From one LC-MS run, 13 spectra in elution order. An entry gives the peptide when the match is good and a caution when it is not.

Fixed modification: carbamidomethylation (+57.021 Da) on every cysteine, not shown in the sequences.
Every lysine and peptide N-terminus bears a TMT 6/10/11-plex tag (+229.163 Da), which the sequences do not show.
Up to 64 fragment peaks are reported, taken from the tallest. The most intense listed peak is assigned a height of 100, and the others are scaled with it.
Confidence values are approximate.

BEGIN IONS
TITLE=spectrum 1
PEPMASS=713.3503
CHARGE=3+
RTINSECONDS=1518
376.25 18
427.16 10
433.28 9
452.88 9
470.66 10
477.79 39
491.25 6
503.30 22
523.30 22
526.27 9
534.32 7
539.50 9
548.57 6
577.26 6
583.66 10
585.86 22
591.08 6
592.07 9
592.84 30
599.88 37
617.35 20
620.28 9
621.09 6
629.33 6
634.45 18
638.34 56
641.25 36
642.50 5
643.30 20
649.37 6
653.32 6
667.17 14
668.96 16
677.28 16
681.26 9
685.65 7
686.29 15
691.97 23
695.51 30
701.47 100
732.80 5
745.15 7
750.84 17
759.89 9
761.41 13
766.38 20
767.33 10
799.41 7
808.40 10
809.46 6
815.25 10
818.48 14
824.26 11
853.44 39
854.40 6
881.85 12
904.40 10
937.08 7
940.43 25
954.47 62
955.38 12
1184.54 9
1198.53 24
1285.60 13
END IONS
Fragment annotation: nothing assigned
Best match: unknown

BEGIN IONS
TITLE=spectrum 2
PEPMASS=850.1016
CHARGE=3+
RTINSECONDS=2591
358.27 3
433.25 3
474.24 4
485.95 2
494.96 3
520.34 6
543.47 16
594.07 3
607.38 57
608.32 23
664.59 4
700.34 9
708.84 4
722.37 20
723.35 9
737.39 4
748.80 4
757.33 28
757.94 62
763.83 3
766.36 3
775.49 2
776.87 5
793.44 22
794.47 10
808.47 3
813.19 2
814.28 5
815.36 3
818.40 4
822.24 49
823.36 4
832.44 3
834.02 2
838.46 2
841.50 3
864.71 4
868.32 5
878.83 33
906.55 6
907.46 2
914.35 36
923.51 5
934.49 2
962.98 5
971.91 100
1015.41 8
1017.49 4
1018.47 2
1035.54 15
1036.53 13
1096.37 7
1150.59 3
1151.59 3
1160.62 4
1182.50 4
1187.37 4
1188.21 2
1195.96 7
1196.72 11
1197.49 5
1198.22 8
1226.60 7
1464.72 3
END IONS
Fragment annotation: nothing assigned
Best match: no reliable match

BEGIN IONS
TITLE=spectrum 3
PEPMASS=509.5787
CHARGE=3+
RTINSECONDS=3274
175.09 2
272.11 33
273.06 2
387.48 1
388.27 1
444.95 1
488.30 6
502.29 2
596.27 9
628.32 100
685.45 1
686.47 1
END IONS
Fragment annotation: nothing assigned
Best match: not identified

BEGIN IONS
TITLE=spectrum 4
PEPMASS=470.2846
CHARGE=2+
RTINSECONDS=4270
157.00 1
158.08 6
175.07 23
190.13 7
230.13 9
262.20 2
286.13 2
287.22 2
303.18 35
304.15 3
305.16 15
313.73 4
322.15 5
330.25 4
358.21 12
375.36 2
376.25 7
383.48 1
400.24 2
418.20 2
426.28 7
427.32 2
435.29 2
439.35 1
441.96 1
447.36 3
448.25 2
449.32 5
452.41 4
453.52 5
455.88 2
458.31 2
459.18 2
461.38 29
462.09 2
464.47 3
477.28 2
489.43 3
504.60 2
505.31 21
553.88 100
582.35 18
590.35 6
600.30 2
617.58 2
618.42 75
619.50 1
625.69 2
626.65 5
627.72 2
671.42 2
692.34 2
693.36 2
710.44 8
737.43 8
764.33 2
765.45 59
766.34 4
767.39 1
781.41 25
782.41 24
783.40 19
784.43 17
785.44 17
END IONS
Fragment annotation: nothing assigned
Best match: not identified

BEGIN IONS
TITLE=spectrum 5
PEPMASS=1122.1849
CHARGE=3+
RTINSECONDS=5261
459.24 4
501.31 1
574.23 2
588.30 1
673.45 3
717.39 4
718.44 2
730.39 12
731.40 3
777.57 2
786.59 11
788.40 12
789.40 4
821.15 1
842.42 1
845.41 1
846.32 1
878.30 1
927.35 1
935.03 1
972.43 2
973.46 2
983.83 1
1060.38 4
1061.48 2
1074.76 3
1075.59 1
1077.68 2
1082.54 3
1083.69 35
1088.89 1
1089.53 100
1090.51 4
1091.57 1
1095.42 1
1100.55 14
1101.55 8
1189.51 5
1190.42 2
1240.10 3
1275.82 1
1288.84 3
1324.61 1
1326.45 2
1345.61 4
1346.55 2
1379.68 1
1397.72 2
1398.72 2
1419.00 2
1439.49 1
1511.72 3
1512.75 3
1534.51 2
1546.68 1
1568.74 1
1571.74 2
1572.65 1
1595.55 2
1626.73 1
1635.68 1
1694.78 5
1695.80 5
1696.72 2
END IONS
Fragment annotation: nothing assigned
Best match: unassigned

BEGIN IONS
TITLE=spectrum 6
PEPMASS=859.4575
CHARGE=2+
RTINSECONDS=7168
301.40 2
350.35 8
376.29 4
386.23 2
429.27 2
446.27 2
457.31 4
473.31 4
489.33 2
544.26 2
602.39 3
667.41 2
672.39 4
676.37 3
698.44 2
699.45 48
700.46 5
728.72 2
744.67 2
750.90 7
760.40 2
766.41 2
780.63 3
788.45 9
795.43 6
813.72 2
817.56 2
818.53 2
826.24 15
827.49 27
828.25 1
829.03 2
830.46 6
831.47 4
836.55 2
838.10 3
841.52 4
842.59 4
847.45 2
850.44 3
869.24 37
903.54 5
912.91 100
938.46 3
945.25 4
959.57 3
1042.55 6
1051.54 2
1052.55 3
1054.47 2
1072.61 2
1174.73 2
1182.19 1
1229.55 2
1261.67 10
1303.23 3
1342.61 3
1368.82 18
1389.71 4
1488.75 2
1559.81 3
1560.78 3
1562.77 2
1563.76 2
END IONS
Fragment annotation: nothing assigned
Best match: unknown

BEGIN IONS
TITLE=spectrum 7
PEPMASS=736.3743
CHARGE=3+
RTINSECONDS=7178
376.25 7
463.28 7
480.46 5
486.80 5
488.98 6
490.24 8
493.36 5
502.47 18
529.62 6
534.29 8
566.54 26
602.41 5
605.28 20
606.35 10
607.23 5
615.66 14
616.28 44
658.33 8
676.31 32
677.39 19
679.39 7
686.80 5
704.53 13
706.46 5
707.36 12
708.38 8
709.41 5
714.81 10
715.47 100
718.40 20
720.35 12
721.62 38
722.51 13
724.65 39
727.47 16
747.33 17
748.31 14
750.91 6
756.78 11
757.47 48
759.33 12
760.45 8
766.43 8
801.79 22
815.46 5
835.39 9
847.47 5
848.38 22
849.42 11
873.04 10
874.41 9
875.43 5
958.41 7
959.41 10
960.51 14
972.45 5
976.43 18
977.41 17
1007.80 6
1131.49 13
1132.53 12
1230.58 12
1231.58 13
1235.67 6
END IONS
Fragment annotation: nothing assigned
Best match: no confident match

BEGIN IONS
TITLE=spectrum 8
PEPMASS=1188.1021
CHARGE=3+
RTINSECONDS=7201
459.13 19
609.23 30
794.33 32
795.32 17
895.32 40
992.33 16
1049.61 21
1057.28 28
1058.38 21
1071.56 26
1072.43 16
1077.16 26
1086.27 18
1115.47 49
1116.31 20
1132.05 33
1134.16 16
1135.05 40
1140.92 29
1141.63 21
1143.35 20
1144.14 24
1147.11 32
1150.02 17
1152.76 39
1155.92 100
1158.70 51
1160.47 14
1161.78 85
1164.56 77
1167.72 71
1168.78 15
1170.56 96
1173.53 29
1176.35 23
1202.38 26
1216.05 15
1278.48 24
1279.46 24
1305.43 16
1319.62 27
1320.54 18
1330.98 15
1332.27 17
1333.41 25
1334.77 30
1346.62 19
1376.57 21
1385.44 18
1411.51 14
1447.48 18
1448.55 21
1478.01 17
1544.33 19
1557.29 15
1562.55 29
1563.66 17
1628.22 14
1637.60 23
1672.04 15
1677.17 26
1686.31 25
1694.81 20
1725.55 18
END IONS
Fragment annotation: nothing assigned
Best match: no reliable match

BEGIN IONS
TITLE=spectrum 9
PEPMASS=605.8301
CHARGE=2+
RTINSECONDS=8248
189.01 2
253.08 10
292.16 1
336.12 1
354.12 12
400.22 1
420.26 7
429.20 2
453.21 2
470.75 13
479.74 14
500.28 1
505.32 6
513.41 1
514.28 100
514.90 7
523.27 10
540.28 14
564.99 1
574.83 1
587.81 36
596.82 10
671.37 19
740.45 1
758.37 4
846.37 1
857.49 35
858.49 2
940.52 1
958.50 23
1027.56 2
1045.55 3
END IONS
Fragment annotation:
y3: 400.22
b2-17: 523.27
b2: 540.28
precursor-18^2: 596.82
y5: 671.37
Best match: YFRDPQR (30%)

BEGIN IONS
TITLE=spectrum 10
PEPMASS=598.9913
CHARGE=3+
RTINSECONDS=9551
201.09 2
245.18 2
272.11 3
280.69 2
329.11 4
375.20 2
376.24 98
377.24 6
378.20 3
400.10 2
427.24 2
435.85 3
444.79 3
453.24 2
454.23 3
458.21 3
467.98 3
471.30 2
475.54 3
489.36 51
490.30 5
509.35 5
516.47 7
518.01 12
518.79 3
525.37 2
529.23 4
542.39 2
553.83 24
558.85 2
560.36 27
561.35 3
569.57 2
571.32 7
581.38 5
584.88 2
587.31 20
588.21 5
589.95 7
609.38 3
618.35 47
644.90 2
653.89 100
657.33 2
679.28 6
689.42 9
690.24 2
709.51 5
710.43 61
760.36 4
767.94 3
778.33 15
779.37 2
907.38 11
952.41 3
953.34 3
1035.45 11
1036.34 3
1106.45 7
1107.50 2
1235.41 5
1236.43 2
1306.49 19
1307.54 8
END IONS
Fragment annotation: nothing assigned
Best match: not identified

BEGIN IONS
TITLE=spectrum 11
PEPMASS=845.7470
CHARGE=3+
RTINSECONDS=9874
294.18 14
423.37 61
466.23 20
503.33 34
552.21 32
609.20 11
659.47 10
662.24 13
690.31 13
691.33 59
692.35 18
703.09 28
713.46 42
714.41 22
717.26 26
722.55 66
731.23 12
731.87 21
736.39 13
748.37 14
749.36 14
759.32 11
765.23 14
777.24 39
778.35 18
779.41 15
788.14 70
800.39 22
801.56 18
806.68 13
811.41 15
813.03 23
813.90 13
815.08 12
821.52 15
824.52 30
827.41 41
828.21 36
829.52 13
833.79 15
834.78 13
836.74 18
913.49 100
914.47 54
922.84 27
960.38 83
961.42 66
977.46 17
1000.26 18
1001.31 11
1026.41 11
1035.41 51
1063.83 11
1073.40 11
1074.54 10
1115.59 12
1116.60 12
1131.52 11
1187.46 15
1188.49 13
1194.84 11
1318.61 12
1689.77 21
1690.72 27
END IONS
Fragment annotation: nothing assigned
Best match: no reliable match

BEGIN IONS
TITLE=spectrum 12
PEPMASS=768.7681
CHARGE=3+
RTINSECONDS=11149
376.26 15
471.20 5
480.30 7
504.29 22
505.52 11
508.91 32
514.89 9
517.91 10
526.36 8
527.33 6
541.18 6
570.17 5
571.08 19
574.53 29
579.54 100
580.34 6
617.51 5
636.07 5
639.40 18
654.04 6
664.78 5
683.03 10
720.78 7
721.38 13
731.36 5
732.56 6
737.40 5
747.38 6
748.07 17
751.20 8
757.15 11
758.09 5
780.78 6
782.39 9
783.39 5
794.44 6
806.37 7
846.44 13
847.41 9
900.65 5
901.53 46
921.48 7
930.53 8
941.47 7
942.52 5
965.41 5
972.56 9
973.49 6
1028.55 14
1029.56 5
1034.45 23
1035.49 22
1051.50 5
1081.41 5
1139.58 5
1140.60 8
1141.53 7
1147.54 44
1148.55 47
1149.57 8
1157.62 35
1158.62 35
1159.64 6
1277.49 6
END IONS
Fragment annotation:
y1: 376.26
y2: 504.29
b8-18^2: 508.91
b8^2: 517.91
b9^2: 574.53
y8^2: 579.54
y3: 617.51
y9^2: 636.07
b12-18^2 or b12-17^2: 721.38
y4: 731.36
y5: 846.44
y5 iso1: 847.41
y6-18: 941.47
y16-18^2: 972.56
b8: 1034.45
y8-18: 1139.58
y8-17: 1140.60
y8-17 iso1: 1141.53
b9: 1147.54
y8: 1157.62
Best match: LSTVDMTGIPTLDNLQK (98%)
Calculated monoisotopic mass: 2303.2812 Da
Species: Homo sapiens

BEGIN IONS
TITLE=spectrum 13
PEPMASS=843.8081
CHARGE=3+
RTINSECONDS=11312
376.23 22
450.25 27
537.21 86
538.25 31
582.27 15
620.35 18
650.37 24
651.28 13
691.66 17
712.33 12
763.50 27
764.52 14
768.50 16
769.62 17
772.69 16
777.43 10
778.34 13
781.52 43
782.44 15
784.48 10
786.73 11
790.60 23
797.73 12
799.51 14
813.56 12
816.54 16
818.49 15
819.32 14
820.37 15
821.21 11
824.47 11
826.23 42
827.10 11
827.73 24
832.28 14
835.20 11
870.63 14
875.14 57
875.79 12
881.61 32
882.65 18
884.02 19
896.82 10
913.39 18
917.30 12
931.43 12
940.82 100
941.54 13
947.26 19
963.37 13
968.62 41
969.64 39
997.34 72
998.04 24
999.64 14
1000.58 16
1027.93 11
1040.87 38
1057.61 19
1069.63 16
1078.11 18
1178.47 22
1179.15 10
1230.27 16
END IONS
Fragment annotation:
y3: 450.25
y4: 537.21
y4 iso1: 538.25
y5: 650.37
y5 iso1: 651.28
y6: 763.50
y6 iso1: 764.52
b6: 768.50
y13^2: 781.52
b14-18^2: 818.49
b14^2: 827.73
b15-18^2: 875.14
b7 or y15^2: 881.61
b15^2: 884.02
b16^2: 940.82
b8: 968.62
b17^2: 997.34
b18^2: 1040.87
Best match: LVVGGLLSPEEDQSLLLSQFR (90%)
Calculated monoisotopic mass: 2528.4053 Da
Species: Homo sapiens

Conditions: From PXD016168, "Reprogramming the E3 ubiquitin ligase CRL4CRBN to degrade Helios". Sample from Homo sapiens. Sample details: run type: fraction series; strain: Jurkat; material: cells; health: T-cell acute lymphoblastic leukemia cell line; time: 4 hours; tmt channels: vehicle (DMSO) x3, ALV1 1 µM, ALV2 1 µM; fraction: 4. Digestion enzyme: trypsin. Fragment spectra were generated by CID and measured on Orbitrap Fusion Lumos. Expect fragment mass errors of up to 0.5 m/z.